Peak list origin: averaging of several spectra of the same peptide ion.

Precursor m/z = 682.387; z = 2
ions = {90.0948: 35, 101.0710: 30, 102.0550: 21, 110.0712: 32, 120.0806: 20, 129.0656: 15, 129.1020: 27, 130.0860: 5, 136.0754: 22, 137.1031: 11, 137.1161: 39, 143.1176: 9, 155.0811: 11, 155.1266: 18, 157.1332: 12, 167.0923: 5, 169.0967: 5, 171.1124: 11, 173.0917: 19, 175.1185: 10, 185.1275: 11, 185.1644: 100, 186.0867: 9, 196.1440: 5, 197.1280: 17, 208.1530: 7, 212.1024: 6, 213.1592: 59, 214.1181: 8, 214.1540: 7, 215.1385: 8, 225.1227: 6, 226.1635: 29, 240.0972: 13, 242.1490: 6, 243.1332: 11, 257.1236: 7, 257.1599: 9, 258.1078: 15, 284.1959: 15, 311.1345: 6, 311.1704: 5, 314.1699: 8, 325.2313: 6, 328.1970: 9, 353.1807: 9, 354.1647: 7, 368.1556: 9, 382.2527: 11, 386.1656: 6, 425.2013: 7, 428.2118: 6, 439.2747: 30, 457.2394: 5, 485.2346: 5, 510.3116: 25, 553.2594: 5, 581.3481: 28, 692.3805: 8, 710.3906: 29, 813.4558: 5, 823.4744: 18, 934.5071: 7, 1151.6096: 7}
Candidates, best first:
1. LVAEQIEAAGGVAK[Label:13C(6)15N(2)] (prob. 0.99)
Modified residues: a heavy SILAC label on K14; Monoisotopic mass: 1362.7598 Da; Share of listed intensity explained: 65%; Order not fixed by the main ion series: L1-V2, E4-Q5
Fragment ions:
185.16,a2+
213.16,b2+
137.12,y1-H2O+
101.07,Q immonium
439.27,y5+
226.16,y2+
710.39,y8+
581.35,y7+
510.31,y6+
102.06,E immonium
155.13,y1+
823.47,y9+
258.11,int(EQ)
284.20,b3+
129.07,int(AG)
240.10,int(EQ-H2O)
382.25,y4+
171.11,int(VA)
243.13,int(IE)
143.12,int(VA-CO)
186.09,int(AGG)
314.17,int(IEA)
215.14,int(IE-CO)
214.12,int(GGV)
692.38,y8-H2O+
214.15,int(QI-CO)
257.12,int(AAGG)
208.15,y2-H2O+
934.51,y10-NH3+
1151.61,y12+
325.23,y3+
242.15,int(QI)
225.12,int(IE-H2O)
428.21,int(VAEQ)

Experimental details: In terms of species, the sample is from Escherichia coli. Fragmentation | HCD.